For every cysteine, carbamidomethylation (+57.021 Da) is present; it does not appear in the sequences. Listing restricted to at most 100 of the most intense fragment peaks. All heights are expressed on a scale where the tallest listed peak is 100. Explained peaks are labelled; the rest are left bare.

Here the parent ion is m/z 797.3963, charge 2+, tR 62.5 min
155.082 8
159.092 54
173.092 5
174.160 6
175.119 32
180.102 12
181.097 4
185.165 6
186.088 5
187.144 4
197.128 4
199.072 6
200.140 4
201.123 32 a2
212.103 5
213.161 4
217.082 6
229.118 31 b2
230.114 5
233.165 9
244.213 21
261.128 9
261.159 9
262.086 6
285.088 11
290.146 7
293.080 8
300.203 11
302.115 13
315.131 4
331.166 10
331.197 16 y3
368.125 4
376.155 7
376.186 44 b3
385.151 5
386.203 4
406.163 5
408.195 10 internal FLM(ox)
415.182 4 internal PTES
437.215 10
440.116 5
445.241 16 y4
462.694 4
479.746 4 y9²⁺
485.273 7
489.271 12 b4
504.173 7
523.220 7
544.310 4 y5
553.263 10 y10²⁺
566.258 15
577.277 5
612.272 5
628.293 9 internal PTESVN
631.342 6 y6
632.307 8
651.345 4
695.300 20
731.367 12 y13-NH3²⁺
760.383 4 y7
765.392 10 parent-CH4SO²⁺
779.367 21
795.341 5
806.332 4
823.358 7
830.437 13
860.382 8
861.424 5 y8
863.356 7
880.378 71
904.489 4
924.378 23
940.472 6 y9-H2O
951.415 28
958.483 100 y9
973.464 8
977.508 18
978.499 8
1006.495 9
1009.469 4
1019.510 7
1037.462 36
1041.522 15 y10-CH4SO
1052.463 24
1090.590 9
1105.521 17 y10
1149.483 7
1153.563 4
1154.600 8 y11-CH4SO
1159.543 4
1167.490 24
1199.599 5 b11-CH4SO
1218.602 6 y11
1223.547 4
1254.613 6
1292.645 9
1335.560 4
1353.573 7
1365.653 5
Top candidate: DIFLM(ox)PTESVNPSK
Assignment confidence: 0.99
Lower-ranked matches: -
Mass error: +1.5 ppm
Share of listed intensity explained: 33%
Cleavages seen: 10 of 13
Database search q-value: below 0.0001
Organism: Entamoeba histolytica
Observed mass: 1592.778 Da

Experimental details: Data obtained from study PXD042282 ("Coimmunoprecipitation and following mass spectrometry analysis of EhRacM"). Sample source (organism): Entamoeba histolytica HM-1:IMSS. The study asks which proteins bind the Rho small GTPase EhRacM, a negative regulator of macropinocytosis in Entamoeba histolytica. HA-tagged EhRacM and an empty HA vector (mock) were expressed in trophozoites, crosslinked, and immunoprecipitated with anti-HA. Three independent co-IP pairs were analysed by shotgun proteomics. Conditions of this sample: strain: HM-1:IMSS; material: trophozoites; genotype: HA-EhRacM overexpression; treatment: DSP crosslinking; medium: BIS medium; extract: anti-HA co-immunoprecipitation eluate. Proteolytic enzyme: trypsin. The instrument used was Orbitrap Fusion Lumos.